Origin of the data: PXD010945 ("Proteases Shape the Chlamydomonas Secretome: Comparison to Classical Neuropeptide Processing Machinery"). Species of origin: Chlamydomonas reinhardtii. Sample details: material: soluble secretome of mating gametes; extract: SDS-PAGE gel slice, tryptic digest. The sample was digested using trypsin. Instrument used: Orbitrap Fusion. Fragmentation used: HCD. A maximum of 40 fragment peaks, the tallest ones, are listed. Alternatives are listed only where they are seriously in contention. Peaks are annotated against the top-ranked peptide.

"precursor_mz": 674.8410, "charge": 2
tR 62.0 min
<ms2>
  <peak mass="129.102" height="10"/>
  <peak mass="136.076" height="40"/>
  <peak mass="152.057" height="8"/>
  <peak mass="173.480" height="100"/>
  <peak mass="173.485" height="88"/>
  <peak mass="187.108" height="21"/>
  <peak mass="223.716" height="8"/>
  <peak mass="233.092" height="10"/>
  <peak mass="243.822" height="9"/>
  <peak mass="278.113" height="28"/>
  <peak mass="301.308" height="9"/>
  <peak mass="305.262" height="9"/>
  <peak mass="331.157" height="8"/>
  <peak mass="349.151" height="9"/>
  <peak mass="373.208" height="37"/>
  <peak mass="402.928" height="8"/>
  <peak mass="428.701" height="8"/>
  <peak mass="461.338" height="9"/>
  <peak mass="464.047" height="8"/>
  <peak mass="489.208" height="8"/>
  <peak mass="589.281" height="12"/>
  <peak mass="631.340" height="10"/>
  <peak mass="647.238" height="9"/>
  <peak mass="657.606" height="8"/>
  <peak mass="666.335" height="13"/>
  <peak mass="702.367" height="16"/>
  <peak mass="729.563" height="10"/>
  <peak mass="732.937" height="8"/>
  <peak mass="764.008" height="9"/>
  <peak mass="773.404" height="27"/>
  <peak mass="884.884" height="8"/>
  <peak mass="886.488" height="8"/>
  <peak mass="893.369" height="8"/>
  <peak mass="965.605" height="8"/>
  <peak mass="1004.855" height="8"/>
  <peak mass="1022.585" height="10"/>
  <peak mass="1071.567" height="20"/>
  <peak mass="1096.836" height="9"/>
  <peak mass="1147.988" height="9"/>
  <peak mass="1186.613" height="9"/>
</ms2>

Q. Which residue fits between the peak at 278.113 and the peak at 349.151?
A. The gap is 71.038, which matches alanine (A), residue mass 71.037.

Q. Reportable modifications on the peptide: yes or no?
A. No, nothing to report.

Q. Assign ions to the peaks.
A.
129.102,y1-H2O
136.076,immonium Y
278.113,b2
349.151,b3
373.208,y3
589.281,y5
702.367,y6
773.404,y7
886.488,y8
1071.567,y10

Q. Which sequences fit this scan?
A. YNANLALTDPEK (0.99)

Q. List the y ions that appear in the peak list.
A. y3, y5, y6, y7, y8 and y10.